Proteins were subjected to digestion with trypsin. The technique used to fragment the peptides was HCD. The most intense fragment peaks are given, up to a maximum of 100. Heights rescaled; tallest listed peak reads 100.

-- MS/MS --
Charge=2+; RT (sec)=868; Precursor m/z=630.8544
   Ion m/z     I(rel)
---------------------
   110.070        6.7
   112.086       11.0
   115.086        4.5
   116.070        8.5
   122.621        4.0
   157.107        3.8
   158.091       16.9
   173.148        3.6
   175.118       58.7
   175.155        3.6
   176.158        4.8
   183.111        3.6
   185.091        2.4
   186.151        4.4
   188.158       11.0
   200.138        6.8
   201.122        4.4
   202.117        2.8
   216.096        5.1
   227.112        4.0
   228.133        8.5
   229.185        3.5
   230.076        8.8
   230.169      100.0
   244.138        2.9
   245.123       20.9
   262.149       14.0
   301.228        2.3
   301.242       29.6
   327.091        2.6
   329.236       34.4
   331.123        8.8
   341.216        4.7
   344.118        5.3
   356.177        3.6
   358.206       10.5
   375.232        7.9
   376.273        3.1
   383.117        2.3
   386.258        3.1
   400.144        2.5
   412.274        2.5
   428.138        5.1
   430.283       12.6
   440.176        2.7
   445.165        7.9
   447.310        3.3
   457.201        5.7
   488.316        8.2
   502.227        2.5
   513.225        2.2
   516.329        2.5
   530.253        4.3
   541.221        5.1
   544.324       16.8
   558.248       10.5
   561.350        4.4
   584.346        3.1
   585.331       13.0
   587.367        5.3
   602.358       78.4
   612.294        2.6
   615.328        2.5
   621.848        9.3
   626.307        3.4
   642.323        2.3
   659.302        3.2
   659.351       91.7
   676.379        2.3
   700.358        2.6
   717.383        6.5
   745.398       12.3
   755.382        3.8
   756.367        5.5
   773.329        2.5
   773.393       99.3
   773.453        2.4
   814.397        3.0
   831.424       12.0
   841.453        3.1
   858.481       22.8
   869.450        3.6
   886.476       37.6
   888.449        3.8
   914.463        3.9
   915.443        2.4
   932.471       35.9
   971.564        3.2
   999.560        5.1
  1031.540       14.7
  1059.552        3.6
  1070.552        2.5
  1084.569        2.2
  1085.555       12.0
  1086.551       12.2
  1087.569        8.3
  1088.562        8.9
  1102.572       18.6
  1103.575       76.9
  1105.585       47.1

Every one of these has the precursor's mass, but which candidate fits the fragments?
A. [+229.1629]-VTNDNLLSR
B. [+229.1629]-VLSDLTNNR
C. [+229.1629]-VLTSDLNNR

Answer: A
Matched b and y ions per candidate: 15 for A, 3 for B and 3 for C.

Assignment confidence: confident
Ions assigned: R-NH3 immonium (112.086), y(1)-H2O (157.107), y(1)-NH3 (158.091), y(1) (175.118), internal LS-H2O (183.111), internal NL-CO (200.138), internal LS (201.122), internal TN (216.096), internal NL (228.133), internal ND (230.076), cleaved tag (230.169), y(2)-H2O (244.138), y(2)-NH3 (245.123), y(2) (262.149), a(1) (301.242), b(1) (329.236), internal TND (331.123), internal NLL (341.216), internal NDN (344.118), y(3)-NH3 (358.206), y(3) (375.232), b(2)-H2O (412.274), b(2) (430.283), internal TNDN (445.165), internal NDNL (457.201), y(4) (488.316), a(3) (516.329), b(3) (544.324), y(5)-H2O (584.346), y(5)-NH3 (585.331), y(5) (602.358), parent-H2O(2+) (621.848), b(4)-NH3 (642.323), b(4) (659.351), y(6)-NH3 (700.358), y(6) (717.383), a(5) (745.398), b(5)-H2O (755.382), b(5)-NH3 (756.367), b(5) (773.393), y(7)-NH3 (814.397), y(7) (831.424), a(6) (858.481), b(6)-NH3 (869.450), b(6) (886.476), y(8)-H2O (914.463), y(8)-NH3 (915.443), y(8) (932.471), a(7) (971.564), b(7) (999.560)